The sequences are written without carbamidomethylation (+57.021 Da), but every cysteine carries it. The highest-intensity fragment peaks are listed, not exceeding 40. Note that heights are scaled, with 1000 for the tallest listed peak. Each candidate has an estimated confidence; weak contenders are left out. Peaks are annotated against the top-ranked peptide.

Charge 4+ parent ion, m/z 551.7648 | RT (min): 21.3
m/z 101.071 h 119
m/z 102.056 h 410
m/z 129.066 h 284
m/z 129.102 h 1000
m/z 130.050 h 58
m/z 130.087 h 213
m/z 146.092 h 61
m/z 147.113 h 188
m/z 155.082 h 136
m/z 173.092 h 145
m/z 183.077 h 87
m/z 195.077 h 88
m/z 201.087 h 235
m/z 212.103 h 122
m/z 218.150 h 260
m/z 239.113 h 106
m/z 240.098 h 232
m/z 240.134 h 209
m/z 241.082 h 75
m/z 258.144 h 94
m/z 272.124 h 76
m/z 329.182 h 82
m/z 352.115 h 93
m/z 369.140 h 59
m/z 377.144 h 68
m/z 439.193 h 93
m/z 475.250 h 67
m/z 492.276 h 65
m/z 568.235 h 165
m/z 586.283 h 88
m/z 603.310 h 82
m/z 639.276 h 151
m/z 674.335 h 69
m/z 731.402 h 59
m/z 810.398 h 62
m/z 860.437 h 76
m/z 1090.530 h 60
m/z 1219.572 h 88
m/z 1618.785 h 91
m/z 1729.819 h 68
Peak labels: 147.113 y1, 218.150 y2, 475.250 y4, 603.310 y5, 731.402 y6, 860.437 y7, 1090.530 y9, 1219.572 y10, 674.335 y11(2+), 1618.785 y14, 129.102 y1-H2O, 130.087 y1-NH3, 329.182 y3-H2O, 586.283 y5-NH3, 239.113 b2-H2O, 240.098 b2-NH3, 369.140 b3-NH3, 439.193 b4-H2O, 568.235 b5-H2O, 639.276 b6-H2O, 101.071 a1, 173.092 int(EA-CO), 183.077 int(EA-H2O), 201.087 int(EA), 240.134 int(EK-H2O), 258.144 int(EK), 272.124 int(AEA), 102.056 Imm-E
Ranking:
  QQEAEAAEKETEEKQQEAK | high
Theoretical neutral mass: 2203.0240 Da | From protein: P83100 family protein (FUT82_03495, A0AAE6M6X1) | Position in protein: 311-329 | Observed mass: 2203.030 Da | Residues the ladder does not order: Q1-E5, A6-E8, T11-E12, Q16-E17

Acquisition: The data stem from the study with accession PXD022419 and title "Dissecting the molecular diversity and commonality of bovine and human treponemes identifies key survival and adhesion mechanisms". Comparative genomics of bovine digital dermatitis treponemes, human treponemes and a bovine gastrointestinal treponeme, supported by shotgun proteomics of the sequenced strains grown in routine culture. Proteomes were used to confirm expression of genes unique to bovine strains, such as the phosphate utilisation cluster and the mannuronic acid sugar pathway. Sample details: material: cell pellet. The digestion used trypsin. The mass spectrometer was Q Exactive.